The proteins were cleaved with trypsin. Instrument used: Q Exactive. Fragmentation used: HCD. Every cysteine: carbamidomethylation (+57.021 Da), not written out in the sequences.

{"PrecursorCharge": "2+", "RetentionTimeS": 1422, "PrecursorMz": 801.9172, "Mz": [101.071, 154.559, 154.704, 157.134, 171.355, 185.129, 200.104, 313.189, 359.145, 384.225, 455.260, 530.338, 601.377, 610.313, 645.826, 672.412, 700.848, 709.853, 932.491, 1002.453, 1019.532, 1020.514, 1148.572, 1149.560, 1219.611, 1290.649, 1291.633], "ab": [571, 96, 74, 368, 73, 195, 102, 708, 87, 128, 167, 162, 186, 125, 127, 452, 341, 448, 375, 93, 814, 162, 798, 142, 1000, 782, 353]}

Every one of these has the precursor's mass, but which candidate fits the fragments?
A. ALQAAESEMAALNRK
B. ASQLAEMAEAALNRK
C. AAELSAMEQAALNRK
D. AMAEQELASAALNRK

A.

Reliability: confident
Explained peaks: {"101.07": "immonium Q", "157.13": "a2", "185.13": "b2", "200.10": "QA internal", "313.19": "b3", "384.23": "b4", "455.26": "b5", "530.34": "y4", "601.38": "y5", "610.31": "y11^2", "645.83": "y12^2", "672.41": "y6", "700.85": "y13-H2O^2", "709.85": "y13^2", "932.49": "y8", "1002.45": "b10", "1019.53": "y9", "1148.57": "y10", "1219.61": "y11", "1290.65": "y12"}